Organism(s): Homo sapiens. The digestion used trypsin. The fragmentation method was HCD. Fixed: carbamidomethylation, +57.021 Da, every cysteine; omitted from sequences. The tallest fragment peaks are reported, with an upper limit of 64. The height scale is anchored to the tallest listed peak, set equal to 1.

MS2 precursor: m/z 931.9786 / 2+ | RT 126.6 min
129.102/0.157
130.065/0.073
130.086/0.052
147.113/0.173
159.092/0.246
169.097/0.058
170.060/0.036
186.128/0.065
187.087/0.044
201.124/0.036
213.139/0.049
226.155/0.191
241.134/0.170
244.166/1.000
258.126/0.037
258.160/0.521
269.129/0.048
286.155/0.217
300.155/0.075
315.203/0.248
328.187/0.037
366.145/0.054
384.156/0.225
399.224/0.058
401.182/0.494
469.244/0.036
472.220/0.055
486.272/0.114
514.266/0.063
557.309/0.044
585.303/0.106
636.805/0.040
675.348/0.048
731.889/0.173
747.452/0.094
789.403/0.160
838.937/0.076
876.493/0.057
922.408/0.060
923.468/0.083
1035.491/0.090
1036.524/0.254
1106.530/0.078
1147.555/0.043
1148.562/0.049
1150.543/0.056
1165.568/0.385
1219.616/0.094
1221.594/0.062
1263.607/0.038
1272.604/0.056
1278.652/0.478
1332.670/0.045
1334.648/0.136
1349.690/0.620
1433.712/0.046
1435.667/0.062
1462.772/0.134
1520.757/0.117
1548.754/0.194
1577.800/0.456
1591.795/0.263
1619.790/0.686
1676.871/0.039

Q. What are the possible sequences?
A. WVDIALECERYLAPK [0.99]

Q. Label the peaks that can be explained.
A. {"129.102": "y1-H2O", "130.086": "y1-NH3", "147.113": "y1", "159.092": "imm. W", "169.097": "int(AP)", "226.155": "y2-H2O", "244.166": "y2", "258.160": "a2", "286.155": "b2", "300.155": "int(DIA)", "315.203": "y3", "328.187": "int(VDI)", "399.224": "int(VDIA)", "401.182": "b3", "486.272": "a4", "514.266": "b4", "557.309": "a5", "585.303": "b5", "636.805": "b10^2+", "675.348": "y11^2+", "731.889": "y12^2+", "747.452": "y6", "789.403": "y13^2+", "838.937": "y14^2+", "876.493": "y7", "923.468": "parent-NH3^2+", "1036.524": "y8", "1147.555": "y9-H2O", "1148.562": "y9-H2O isotope", "1165.568": "y9", "1272.604": "b10", "1278.652": "y10", "1332.670": "y11-NH3", "1349.690": "y11", "1435.667": "b11", "1462.772": "y12", "1520.757": "a12", "1548.754": "b12", "1577.800": "y13", "1591.795": "a13", "1619.790": "b13", "1676.871": "y14"}

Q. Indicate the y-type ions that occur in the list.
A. y1, y2, y3, y6, y7, y8, y9, y10, y11, y12, y13 and y14.

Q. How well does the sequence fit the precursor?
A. The m/z should be 931.9771 in theory, so the error is +1.6 ppm.